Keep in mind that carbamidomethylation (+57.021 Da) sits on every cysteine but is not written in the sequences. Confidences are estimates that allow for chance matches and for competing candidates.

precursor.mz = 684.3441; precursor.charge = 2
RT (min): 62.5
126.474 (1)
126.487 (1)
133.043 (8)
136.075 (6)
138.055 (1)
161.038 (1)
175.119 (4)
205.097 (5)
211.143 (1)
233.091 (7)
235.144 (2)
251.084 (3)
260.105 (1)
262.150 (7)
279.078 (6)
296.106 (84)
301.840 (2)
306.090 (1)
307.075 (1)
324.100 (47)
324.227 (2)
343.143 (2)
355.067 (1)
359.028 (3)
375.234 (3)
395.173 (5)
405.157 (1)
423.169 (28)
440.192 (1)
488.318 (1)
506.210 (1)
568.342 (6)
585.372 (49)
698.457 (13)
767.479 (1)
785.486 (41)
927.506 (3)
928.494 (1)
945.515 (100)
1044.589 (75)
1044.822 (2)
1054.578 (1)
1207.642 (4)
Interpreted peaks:
945.52  y8
296.11  a2
1044.59  y9
585.37  y5
324.10  b2
785.49  y7
423.17  b3
698.46  y6
133.04  a1
262.15  y2
136.08  imm Y
568.34  y5-NH3
395.17  a3
175.12  y1
1207.64  y10
927.51  y8-H2O
375.23  y3
324.23  int LPL
928.49  y8-NH3
260.11  int VC
405.16  b3-H2O
211.14  int LP
767.48  y7-H2O
306.09  b2-H2O
488.32  y4
Putative IDs:
1) CYVCSLPLLSR - 99%
Precursor error: -0.1 ppm; Matched intensity: 92%; Bonds covered: 10 of 10; Source protein: Pep3/Vps18/deep orange domain-containing protein (SMACR_05357, A0A8S8ZDY3); Protein positions: 872-882; Measured neutral mass: 1366.674 Da

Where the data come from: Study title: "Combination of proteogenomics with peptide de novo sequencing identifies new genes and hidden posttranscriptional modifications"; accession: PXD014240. This one is from Sordaria macrospora. Conditions of this sample: strain: R19027 (wild type); genotype: wild type; genome: PRJNA391581; material: mycelium; time: 7 days; medium: BMM liquid medium; method: trypsin digestion, pH 8. The peptides result from digestion with trypsin.